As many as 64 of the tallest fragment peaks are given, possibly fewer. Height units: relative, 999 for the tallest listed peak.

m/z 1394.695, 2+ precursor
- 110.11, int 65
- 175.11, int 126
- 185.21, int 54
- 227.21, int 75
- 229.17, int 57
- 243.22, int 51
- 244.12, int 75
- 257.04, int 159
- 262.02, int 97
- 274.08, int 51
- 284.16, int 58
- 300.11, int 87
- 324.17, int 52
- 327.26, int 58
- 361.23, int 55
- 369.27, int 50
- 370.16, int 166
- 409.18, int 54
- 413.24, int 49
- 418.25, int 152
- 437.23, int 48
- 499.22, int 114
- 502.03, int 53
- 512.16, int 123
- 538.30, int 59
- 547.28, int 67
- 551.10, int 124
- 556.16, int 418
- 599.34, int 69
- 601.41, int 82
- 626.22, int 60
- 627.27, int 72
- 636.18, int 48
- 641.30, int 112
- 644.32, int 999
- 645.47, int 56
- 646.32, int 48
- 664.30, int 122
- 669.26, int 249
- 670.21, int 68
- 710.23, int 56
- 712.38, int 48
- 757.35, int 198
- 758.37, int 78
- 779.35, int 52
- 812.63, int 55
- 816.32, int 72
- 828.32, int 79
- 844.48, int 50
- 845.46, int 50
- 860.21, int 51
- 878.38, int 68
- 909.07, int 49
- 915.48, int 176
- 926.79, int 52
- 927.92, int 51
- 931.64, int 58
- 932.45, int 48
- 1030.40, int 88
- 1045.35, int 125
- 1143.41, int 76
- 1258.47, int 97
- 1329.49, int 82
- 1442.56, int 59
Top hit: [Delta:H(2)C(2)]-TELEGIFNDSTLLADLDSALPEGSVR - 90%
Mods: an acetaldehyde adduct on the N-terminus | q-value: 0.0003 | Neutral mass: 2787.375 Da | Order taken from the database: T1-E2, N8-D9, S10-A14
Fragment matches:
mz,ion
644.32,y6
556.16,b5
669.26,b6
757.35,y7
915.48,y9
370.16,b3
257.04,b2
418.25,y4
175.11,y1
1045.35,b9
499.22,b4
641.30,a6
1258.47,y12
1030.40,y10
1329.49,y13 or b12-NH3
828.32,y8
758.37,y7 iso1
1143.41,y11
627.27,y6-NH3
816.32,b7
670.21,b6 iso1
547.28,y5
626.22,y6-H2O
538.30,b5-H2O
229.17,a2
645.47,y6 iso1
361.23,y3
274.08,y2

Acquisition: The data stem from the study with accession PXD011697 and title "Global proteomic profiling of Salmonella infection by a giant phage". Species sampled: Salmonella phage SPN3US. The sample: material: cells; medium: M9CA medium with glucose. Protease used: trypsin. Source instrument: Orbitrap Fusion Lumos. Low-resolution MS/MS; allow 0.5 m/z on fragment masses.